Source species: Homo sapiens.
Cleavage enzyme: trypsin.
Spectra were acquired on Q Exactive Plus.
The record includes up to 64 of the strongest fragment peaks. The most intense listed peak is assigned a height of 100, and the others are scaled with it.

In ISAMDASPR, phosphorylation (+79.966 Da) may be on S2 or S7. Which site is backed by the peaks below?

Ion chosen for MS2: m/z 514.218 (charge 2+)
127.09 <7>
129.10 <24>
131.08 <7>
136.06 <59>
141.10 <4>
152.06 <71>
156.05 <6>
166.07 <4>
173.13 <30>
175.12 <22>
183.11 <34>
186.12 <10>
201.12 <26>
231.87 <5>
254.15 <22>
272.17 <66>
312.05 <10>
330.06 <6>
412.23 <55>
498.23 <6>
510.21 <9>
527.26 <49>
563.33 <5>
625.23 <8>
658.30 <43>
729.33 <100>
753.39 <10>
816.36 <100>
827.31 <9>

The modification sits at S7, so the peptide is ISAMDAS(ph)PR. What is seen for b_2 at 201.12, y_4 at 510.21 and y_7 at 827.31 fits S7 and does not fit S2.

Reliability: 99%
Identified fragments:
m/z 175.12: y_1
m/z 272.17: y_2
m/z 510.21: y_4
m/z 625.23: y_5
m/z 827.31: y_7
m/z 201.12: b_2
m/z 412.23: y_4-H3PO4
m/z 527.26: y_5-H3PO4
m/z 658.30: y_6-H3PO4
m/z 729.33: y_7-H3PO4
m/z 816.36: y_8-H3PO4
m/z 183.11: b_2-H2O
m/z 254.15: b_3-H2O
m/z 173.13: a_2